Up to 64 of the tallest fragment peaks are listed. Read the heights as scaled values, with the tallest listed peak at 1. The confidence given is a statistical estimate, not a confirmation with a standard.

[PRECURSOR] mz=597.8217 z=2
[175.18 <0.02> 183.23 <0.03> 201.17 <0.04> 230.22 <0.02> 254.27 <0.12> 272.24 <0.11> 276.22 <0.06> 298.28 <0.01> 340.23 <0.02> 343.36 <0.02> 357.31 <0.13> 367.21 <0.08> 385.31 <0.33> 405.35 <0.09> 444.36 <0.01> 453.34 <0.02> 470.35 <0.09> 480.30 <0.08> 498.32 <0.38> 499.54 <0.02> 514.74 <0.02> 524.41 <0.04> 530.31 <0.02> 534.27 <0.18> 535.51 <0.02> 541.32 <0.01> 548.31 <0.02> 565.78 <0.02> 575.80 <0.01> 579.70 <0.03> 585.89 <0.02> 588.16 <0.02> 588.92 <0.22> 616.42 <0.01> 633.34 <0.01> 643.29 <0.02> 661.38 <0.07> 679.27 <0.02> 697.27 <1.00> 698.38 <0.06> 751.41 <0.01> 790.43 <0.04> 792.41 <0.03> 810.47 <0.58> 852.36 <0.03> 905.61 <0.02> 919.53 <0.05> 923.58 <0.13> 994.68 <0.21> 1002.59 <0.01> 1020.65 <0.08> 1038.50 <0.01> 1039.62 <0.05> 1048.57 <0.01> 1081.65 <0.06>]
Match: ISALIYEETR
Assignment confidence: 0.99
Chemical formula: C53H87N13O18
Theoretical neutral mass: 1193.6292 Da
Bonds covered: 9 of 9
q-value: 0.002
Protein: Histone H4 (PAPYR_1215, A0ABQ8UHJ3)
Location: 47-56
Organism: Paratrimastix pyriformis
Observed mass: 1193.629 Da
Fragment ions: 175.18 is y1, 183.23 is b2-H2O, 201.17 is b2, 254.27 is b3-H2O, 272.24 is b3, 276.22 is y2, 357.31 is a4, 367.21 is b4-H2O, 385.31 is b4, 405.35 is y3, 453.34 is y7-H2O 2+, 470.35 is a5, 480.30 is b5-H2O, 534.27 is y4, 588.92 is precursor-H2O 2+, 661.38 is b6, 697.27 is y5, 698.38 is y5 isotope, 790.43 is b7, 792.41 is y6-H2O, 810.47 is y6, 919.53 is b8, 923.58 is y7, 994.68 is y8, 1002.59 is b9-H2O, 1020.65 is b9, 1081.65 is y9

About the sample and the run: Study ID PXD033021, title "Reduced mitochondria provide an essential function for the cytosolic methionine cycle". Taxonomy: Paratrimastix pyriformis. Sample details: material: cells; tmt channels: differential centrifugation subcellular fractions (LOPIT). Protease: trypsin. Instrument used: Orbitrap Fusion. Fragmentation used: CID. Low-resolution MS/MS; allow 0.5 m/z on fragment masses.